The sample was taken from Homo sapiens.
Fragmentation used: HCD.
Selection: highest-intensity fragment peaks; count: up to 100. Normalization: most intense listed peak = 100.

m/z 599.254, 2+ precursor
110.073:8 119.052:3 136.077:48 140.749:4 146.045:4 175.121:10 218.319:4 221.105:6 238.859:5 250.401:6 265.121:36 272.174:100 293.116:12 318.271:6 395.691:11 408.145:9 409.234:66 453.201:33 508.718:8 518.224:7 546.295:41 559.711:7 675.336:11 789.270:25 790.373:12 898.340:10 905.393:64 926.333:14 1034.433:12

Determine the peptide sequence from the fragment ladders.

The 2+ precursor at m/z 599.254 corresponds to a neutral mass of 1196.493 Da.

y-ion series, C-terminus onward, starting at 19.018 (water plus a proton):
y1 175.121: +156.103 = R
y2 272.174: +97.053 = P
y3 409.234: +137.060 = H
y4 546.295: +137.061 = H
y5 675.336: +129.041 = E
y6 790.373: +115.037 = D
y7 905.393: +115.020 = D
y8 1034.433: +129.040 = E
Whole peptide (MH+) minus the last y ion: 163.07 = Y

b series, N-terminal end first, starting from the mass of a proton (1.007):
b2 293.116: +292.109 = a gap, perhaps E + Y
b3 408.145: +115.029 = D
b(n) 789.270: +381.125 = residues not identified by this step
b(n) 926.333: +137.063 = H
From the last b ion up to MH+ less water: 253.16 = a gap, perhaps P + R

The peptide YEDDEHHPR is the match, with a theoretical mass of 1196.485 Da.

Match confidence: 99%
Assigned peaks: 110.07 = imm H, 136.08 = imm Y, 175.12 = y1, 265.12 = a2, 272.17 = y2, 293.12 = b2, 395.69 = y6^2, 408.15 = b3, 409.23 = y3, 453.20 = y7^2, 508.72 = y8-H2O^2, 546.30 = y4, 675.34 = y5, 789.27 = b6, 790.37 = y6, 898.34 = a7, 905.39 = y7, 926.33 = b7, 1034.43 = y8